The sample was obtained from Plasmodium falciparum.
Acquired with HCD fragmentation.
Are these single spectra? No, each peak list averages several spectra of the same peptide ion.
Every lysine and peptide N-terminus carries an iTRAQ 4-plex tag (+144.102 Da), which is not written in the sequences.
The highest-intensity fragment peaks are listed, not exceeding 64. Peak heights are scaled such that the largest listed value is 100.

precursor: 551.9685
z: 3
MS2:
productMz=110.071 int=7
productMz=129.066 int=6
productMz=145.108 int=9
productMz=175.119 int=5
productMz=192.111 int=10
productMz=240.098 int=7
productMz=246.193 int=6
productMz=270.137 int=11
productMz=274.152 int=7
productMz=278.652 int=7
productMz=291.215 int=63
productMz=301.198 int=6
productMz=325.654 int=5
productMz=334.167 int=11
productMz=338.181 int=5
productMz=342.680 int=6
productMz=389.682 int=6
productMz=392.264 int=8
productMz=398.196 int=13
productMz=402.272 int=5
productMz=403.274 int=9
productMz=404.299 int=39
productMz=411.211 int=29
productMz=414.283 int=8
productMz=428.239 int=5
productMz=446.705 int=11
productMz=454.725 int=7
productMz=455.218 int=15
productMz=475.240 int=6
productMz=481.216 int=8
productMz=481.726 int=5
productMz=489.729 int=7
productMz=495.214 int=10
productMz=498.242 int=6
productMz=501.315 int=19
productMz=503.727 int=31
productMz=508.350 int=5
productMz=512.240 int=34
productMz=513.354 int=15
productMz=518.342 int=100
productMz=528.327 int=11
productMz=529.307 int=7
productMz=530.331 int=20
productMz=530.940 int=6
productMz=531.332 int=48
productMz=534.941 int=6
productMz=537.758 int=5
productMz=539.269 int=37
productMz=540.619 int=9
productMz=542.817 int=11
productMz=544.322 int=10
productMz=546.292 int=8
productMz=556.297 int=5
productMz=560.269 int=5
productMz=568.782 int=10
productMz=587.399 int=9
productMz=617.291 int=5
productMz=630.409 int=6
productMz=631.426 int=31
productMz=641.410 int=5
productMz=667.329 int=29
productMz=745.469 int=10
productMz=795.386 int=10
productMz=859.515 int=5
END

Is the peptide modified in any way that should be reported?
No, none.

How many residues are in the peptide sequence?
Length: 11 residues.

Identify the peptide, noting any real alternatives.
EHQQQNNINIK
Confidence: confident, 99%

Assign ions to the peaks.
291.215 (y1); 404.299 (y2); 518.342 (y3); 631.426 (y4); 745.469 (y5); 859.515 (y6); 274.152 (b1); 411.211 (b2); 539.269 (b3); 270.137 (b3 2+); 667.329 (b4); 334.167 (b4 2+); 795.386 (b5); 398.196 (b5 2+); 455.218 (b6 2+); 512.240 (b7 2+); 568.782 (b8 2+); 501.315 (y3-NH3); 325.654 (b4-NH3 2+); 389.682 (b5-NH3 2+); 446.705 (b6-NH3 2+); 503.727 (b7-NH3 2+); 560.269 (b8-NH3 2+); 617.291 (b9-NH3 2+); 546.292 (prec-NH3 3+); 110.071 (Imm-H); 145.108 (tag ion)

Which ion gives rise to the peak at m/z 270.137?
m/z 270.137: b3 2+, the first 3 residues (EHQ), charge 2+.

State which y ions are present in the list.
y1, y2, y3, y4, y5 and y6.

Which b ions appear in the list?
b1, b2, b3, b4, b5, b6, b7 and b8.